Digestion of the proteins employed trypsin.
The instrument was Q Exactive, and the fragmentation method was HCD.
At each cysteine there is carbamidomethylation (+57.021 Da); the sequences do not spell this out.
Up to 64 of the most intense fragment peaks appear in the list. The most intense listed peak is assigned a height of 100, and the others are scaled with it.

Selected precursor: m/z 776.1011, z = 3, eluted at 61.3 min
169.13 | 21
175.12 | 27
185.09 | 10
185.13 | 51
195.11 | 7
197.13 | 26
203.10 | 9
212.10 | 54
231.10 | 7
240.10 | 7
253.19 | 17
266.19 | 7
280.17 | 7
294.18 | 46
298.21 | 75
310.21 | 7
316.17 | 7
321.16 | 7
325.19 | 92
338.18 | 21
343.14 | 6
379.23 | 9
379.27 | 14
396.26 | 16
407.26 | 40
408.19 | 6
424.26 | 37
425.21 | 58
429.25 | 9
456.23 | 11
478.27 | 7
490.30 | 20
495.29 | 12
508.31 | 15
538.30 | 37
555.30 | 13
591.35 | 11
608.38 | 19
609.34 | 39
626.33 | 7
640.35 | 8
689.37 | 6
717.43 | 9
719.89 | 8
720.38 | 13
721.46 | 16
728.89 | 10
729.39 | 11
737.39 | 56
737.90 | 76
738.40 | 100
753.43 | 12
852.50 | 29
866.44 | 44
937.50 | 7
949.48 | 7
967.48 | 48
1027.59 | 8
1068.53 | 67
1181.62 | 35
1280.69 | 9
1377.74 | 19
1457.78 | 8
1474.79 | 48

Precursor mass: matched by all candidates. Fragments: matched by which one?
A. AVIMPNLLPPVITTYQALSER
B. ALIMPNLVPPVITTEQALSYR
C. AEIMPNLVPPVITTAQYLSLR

B; ALIMPNLVPPVITTEQALSYR.

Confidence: very high
Fragment annotation: y1 at 175.12; y2 at 338.18; y3 at 425.21; y4 at 538.30; y5 at 609.34; y6 at 737.39; y7 at 866.44; y8 at 967.48; y9 at 1068.53; y10 at 1181.62; y11 at 1280.69; y12 at 1377.74; y12++ at 689.37; y13 at 1474.79; y13++ at 737.90; b2 at 185.13; b3 at 298.21; b4 at 429.25; b6 at 640.35; b7 at 753.43; b8 at 852.50; y2-NH3 at 321.16; y3-NH3 at 408.19; y8-H2O at 949.48; y13-H2O++ at 728.89; y13-NH3++ at 729.39; internal VP-CO at 169.13; internal TT-H2O at 185.09; internal PP at 195.11; internal VP at 197.13; internal TT at 203.10; internal PN at 212.10; internal TE at 231.10; internal VPP at 294.18; internal LVP at 310.21; internal PNL at 325.19; internal MPN at 343.14; internal LVPP at 407.26; internal PNLV at 424.26; internal IMPN at 456.23; internal PPVIT at 508.31; y13++ 13C at 738.40